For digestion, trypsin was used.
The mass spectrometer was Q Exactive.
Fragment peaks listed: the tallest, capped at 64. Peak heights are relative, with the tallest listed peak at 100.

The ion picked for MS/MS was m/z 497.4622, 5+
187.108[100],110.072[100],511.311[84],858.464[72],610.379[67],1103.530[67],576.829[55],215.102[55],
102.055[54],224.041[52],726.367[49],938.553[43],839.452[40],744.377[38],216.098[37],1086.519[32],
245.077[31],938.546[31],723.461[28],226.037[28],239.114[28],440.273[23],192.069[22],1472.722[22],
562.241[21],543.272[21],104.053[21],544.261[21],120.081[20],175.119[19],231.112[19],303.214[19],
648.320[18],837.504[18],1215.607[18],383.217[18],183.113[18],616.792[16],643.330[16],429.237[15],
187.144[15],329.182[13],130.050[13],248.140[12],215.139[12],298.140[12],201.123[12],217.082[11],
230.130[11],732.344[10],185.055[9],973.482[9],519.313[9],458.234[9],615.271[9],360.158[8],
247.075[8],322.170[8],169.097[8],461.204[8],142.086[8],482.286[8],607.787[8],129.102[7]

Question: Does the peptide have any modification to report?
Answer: No reportable modification.

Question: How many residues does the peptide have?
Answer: Residues: 22.

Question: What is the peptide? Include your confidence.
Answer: {"HTAPHVTLMDEVDVTNLVAHRK": 0.99}

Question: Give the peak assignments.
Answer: Imm-E 102.055, Imm-M 104.053, Imm-H 110.072, y1-18 129.102, int. AP 169.097, int. VT-18 183.113, int. VD-28 187.108, int. TL-28 187.144, int. VT 201.123, int. VD 215.102, int. TL 215.139, int. TN 216.098, int. DE-28 217.082, b2 239.114, int. DE 245.077, int. MD 247.075, y2 303.214, b6^2 322.170, int. TNL 329.182, int. LMD 360.158, b8^2 429.237, y3 440.273, int. TLMD 461.204, y4 511.311, y9^2 519.313, b5 544.261, y10^2 576.829, b11-18^2 607.787, y5 610.379, b11^2 616.792, b6 643.330, y6 723.461, b7-18 726.367, b7 744.377, y7 837.504, b8-18 839.452, y8 938.553, b10 1103.530

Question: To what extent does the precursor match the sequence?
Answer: Compared with the calculated m/z (497.4623), the error amounts to -0.2 ppm.

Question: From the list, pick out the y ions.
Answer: y2, y3, y4, y5, y6, y7, y8, y9 and y10.

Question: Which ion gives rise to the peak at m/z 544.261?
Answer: The peak at m/z 544.261 is the ion b5, which here means the first 5 residues (HTAPH), charge 1+.